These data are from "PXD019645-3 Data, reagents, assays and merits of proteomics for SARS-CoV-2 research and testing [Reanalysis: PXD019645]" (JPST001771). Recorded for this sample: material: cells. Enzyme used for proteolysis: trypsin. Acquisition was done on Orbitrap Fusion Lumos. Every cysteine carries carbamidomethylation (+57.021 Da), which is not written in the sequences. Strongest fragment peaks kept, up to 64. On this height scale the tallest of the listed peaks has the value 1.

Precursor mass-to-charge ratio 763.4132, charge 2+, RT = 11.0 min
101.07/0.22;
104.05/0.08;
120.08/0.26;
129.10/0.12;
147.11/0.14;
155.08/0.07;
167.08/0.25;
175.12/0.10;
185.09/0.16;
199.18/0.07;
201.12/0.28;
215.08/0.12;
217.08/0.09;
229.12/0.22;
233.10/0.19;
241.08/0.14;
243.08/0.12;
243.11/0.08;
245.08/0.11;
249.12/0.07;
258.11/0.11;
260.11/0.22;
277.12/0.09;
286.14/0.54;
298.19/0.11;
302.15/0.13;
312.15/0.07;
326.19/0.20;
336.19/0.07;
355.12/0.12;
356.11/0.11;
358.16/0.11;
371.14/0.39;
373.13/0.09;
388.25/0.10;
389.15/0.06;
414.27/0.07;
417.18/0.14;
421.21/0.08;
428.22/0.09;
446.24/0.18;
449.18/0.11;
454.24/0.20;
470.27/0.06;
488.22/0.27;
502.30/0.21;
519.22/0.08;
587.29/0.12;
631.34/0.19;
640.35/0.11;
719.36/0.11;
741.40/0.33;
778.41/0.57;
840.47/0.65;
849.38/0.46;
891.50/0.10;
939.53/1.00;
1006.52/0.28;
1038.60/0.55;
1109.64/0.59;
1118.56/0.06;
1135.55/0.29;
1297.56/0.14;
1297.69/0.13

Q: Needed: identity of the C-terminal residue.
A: R, that is, arginine.

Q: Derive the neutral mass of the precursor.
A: Computed: 1524.812 Da. Method: (m/z − 1.00728) × 2.

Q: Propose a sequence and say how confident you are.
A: {"DLGMAVVVTNHITR": "99%"}

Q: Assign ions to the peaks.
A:
- 104.05: immonium M
- 175.12: y1
- 201.12: a2
- 229.12: b2
- 260.11: internal GMA
- 286.14: b3
- 417.18: b4
- 470.27: y8²⁺
- 488.22: b5
- 587.29: b6
- 640.35: y5
- 741.40: y6
- 840.47: y7
- 939.53: y8
- 1038.60: y9
- 1109.64: y10
- 1297.69: y12

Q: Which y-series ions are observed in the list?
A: y1, y5, y6, y7, y8, y9, y10 and y12.

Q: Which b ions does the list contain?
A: b2, b3, b4, b5 and b6.

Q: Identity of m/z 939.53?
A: That peak, m/z 939.53, is y8: the last 8 residues (VVTNHITR), charge 1+.

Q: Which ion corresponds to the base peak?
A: It is y8 at m/z 939.53: the last 8 residues (VVTNHITR), charge 1+.